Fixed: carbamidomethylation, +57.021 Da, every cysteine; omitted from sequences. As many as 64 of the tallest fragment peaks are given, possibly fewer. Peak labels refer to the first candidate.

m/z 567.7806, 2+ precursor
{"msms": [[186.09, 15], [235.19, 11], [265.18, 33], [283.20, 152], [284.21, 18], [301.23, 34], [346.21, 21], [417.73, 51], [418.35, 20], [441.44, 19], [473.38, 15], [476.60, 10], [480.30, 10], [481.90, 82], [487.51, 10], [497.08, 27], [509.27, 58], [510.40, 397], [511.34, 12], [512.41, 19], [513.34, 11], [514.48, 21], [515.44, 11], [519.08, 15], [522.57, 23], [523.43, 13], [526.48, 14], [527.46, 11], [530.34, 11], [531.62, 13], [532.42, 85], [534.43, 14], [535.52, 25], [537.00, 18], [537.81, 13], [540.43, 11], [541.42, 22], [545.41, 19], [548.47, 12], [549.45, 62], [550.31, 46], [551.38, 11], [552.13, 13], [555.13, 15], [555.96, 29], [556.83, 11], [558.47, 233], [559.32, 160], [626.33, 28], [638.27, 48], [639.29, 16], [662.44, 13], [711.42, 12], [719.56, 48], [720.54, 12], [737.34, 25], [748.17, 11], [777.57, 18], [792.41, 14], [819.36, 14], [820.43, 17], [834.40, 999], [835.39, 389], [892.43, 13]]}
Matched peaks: y4 at 346.21, y5 at 509.27, y6 at 638.27, y7 at 737.34, y8 at 834.40, y8 2+ at 417.73, y9 2+ at 481.90, y10 2+ at 510.40, b3 at 301.23, b6 at 626.33, b3-H2O at 283.20, precursor-H2O 2+ at 558.47, y6 M+1 at 639.29, y8 M+1 at 835.39
Peptide: DGKPVEYGGGR (99%)
Mods: none; Precursor error: +0.1 ppm; Residues whose order the peaks leave open: G8-R11

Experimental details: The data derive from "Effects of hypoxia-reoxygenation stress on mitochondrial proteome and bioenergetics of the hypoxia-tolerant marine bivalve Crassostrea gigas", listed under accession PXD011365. Organism(s): Magallana gigas. Sample details: material: gill mitochondria; extract: phosphoprotein-enriched mitochondrial proteins. Proteolysis was carried out with trypsin. The fragment scans are low resolution (about ±0.5 m/z).